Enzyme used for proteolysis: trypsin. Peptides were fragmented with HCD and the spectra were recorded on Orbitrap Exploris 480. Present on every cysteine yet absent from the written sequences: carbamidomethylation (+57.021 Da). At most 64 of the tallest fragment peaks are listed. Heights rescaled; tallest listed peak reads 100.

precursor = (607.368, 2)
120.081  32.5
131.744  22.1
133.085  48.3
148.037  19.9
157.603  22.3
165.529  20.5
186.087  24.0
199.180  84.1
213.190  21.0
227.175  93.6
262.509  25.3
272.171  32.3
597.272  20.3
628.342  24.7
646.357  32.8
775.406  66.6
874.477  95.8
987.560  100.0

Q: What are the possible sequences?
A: LLIVENFIPR
Assignment confidence: high, 99%

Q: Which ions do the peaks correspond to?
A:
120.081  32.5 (immonium F)
131.744  22.1 (?)
133.085  48.3 (?)
148.037  19.9 (?)
157.603  22.3 (?)
165.529  20.5 (?)
186.087  24.0 (?)
199.180  84.1 (a(2))
213.190  21.0 (?)
227.175  93.6 (b(2))
262.509  25.3 (?)
272.171  32.3 (y(2))
597.272  20.3 (?)
628.342  24.7 (?)
646.357  32.8 (?)
775.406  66.6 (y(6))
874.477  95.8 (y(7))
987.560  100.0 (y(8))

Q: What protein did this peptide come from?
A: Kinesin-like protein (krp95, Q9GV92), residues 561 to 570 (shared; other genes: 1).

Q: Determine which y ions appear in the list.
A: y2, y6, y7 and y8.